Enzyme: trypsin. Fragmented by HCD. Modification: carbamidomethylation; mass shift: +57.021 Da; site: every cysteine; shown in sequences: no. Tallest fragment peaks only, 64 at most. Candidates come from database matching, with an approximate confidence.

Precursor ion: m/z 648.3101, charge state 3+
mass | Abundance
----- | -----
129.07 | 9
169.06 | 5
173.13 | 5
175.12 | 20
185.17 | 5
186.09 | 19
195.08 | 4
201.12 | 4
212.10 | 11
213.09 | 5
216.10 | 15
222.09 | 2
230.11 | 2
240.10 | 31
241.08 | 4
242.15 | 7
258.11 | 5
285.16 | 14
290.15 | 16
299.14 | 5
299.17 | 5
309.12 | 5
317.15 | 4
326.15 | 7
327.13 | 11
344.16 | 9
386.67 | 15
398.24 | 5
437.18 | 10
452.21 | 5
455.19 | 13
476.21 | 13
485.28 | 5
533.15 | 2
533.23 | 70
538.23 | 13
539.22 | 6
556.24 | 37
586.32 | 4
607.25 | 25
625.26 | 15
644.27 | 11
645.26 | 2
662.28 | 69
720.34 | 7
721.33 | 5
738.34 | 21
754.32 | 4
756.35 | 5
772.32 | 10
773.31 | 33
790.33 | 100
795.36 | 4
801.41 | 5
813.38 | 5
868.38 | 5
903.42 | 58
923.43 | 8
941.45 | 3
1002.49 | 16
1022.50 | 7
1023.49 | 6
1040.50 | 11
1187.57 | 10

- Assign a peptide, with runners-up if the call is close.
  [-17.0265]-QQSQTSIGQVIQEGGEDR
How sure: 0.99

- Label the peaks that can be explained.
  y7 = 790.33; y5 = 533.23; y6 = 662.28; y8 = 903.42; b5 = 556.24; y7-NH3 = 773.31; b2 = 240.10; b7-H2O = 738.34; y1 = 175.12; int GQ = 186.09; y2 = 290.15; y9 = 1002.49; b6-H2O = 625.26; int QS = 216.10; y7-H2O++ = 386.67; int GQV = 285.16; b5-H2O = 538.23; b4 = 455.19; y4 = 476.21; b10 = 1040.50; a2 = 212.10; b3 = 327.13; y6-H2O = 644.27; y7-H2O = 772.32; b4-H2O = 437.18; y11 = 1187.57; int QSQ = 344.16; b9-H2O = 923.43; b10-H2O = 1022.50; int IQ = 242.15; int QSQ-H2O = 326.15; b10-NH3 = 1023.49; b7 = 756.35; y8++ = 452.21; a3 = 299.14; int IGQ = 299.17; b3-H2O = 309.12; int SI-CO = 173.13; int QE = 258.11; int IGQV = 398.24; b8 = 813.38; b8-H2O = 795.36; int SQT = 317.15; int SI = 201.12; b9 = 941.45; int QT = 230.11; y6-NH3 = 645.26; b2-H2O = 222.09

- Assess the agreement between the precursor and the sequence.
  The deviation from the calculated m/z of 648.3082 is +2.9 ppm.

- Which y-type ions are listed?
  y1, y2, y4, y5, y6, y7, y8, y9 and y11.